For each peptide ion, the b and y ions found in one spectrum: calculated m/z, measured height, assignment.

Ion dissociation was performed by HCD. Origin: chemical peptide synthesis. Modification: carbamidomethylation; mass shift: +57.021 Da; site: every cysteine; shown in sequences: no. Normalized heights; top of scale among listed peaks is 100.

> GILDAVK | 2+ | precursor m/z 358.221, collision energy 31
147.113 14 y1
171.113 17 b2
246.181 8 y2
284.197 1 b3
317.218 13 y3
329.710 1 y6²⁺
399.224 4 b4
432.245 21 y4
470.261 1 b5
545.329 100 y5
569.329 1 b6
658.413 1 y6

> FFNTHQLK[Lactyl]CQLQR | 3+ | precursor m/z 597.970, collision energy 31
175.119 100 y1
295.144 28 b2
303.178 22 y2
352.679 4 y5²⁺
388.180 6 b6²⁺
416.262 39 y3
544.320 33 y4
544.780 5 b8²⁺
647.294 5 b5
692.362 10 y10²⁺
775.352 14 b6
888.436 16 b7
1017.551 1 y7
1088.552 7 b8

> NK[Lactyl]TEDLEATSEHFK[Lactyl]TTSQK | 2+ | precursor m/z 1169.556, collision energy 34
147.113 14 y1
315.166 100 b2
362.203 21 y3
416.214 23 b3
545.257 19 b4
564.299 33 y5
911.483 26 y7
1365.664 26 y11
1436.702 33 y12
1565.744 23 y13

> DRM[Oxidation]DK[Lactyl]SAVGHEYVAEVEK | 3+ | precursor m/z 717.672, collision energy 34
147.113 89 y1
272.135 6 b2
276.155 55 y2
367.661 6 b5²⁺
375.224 41 y3
411.177 8 b6²⁺
504.266 7 y4
534.198 21 b4
552.272 49 y9²⁺
575.304 41 y5
580.783 18 y10²⁺
593.269 56 b10²⁺
630.317 11 y11²⁺
657.791 98 b11²⁺
665.836 13 y12²⁺
674.372 33 y6
709.352 11 y13²⁺
739.322 100 b12²⁺
788.857 77 b13²⁺
809.410 9 y14²⁺
821.346 15 b6
824.375 59 b14²⁺
837.435 64 y7
888.896 74 b15²⁺
892.383 45 b7
938.431 18 b16²⁺
966.478 66 y8
991.451 52 b8
1002.952 7 b17²⁺
1048.473 72 b9
1103.537 18 y9
1160.558 33 y10
1185.532 8 b10

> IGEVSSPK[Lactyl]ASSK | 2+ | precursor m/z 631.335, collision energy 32
147.113 35 y1
171.113 61 b2
234.145 16 y2
300.155 100 b3
321.177 18 y3
345.195 10 y6²⁺
392.214 15 y4
432.227 6 y8²⁺
558.283 18 b11²⁺
573.288 6 b6
574.793 8 y11²⁺
689.383 61 y6
776.415 34 y7
863.447 68 y8
962.515 26 y9
1148.579 29 y11

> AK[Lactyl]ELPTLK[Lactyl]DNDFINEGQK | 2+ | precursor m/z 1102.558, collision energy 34
147.113 9 y1
272.160 84 b2
332.193 14 y3
401.203 100 b3
461.235 10 y4
514.287 8 b4
575.278 26 y5
688.362 9 y6
835.431 20 y7
845.918 9 y14²⁺
950.458 6 y8
1064.501 14 y9
1179.528 16 y10
1379.644 16 y11
1492.728 5 y12
1593.776 5 y13
1690.828 33 y14

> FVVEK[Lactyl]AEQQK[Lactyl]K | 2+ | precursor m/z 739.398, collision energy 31
147.113 25 y1
247.144 100 b2
338.189 1 b5²⁺
346.213 13 b3
347.229 27 y2
366.698 1 y5²⁺
475.255 18 b4
502.275 4 y7²⁺
566.796 6 y8²⁺
603.346 8 y4
616.330 7 y9²⁺
665.864 1 y10²⁺
675.371 5 b5
732.389 28 y5
746.408 3 b6
803.426 41 y6
875.451 2 b7
1003.542 34 y7
1131.568 1 b9
1132.584 35 y8
1231.653 33 y9
1330.721 1 y10

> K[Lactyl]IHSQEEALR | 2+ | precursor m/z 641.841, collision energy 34
175.119 18 y1
288.203 3 y2
314.207 6 b2
359.240 11 y3
451.266 25 b3
485.241 100 y8²⁺
488.283 9 y4
538.298 3 b4
541.783 7 y9²⁺
617.325 9 y5
666.357 2 b5
745.384 22 y6
795.400 3 b6
832.416 91 y7
924.442 5 b7
969.475 86 y8
995.479 6 b8
1082.559 9 y9
1108.563 2 b9